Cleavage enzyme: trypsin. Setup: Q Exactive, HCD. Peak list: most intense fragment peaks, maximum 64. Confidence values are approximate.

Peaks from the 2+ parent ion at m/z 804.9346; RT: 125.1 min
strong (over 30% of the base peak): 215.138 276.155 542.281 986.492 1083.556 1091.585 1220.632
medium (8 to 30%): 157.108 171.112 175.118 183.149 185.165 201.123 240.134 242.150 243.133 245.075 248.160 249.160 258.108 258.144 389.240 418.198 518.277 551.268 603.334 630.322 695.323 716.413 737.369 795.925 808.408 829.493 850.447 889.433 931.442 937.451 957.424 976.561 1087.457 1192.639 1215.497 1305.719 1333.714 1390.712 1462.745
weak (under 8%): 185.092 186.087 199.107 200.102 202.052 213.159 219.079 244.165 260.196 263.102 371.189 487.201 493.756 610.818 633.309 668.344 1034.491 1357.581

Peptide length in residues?
Residue count: 13.

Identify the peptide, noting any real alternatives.
#1 RPYSVLLFDEIEK: 0.99

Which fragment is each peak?
b10 (1220.632); b9 (1091.585); y2 (276.155); y2-H2O (258.144); b12 (1462.745); b11 (1333.714); b7 (829.493); y4 (518.277); b6 (716.413); p-H2O 2+ (795.925); b8 (976.561); y3 (389.240); a11 (1305.719); y10 (1192.639); b10 2+ (610.818); internal DEIE (487.201); y5 (633.309)

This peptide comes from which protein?
ATP-dependent Clp protease (clpC, O67325), residues 602 to 614.

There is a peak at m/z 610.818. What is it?
The identity of the m/z 610.818 peak is b10 2+: the first 10 residues (RPYSVLLFDE), charge 2+.

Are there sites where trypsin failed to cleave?
No, none.

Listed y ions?
y2, y3, y4, y5 and y10.